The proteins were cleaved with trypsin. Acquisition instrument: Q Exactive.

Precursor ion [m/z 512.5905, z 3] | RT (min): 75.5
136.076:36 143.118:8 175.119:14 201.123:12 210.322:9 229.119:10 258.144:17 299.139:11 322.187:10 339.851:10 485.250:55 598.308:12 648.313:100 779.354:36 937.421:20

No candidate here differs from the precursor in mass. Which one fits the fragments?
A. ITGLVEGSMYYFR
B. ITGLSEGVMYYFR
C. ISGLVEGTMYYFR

C: ISGLVEGTMYYFR. b and y ions matched in the spectrum: 5 for A, 5 for B and 8 for C.

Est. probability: 99%
Peak labels:
ion	m/z
imm(Y)	136.08
y1	175.12
b2	201.12
int(VE)	229.12
b3	258.14
y2	322.19
y3	485.25
y4	648.31
y5	779.35
y7	937.42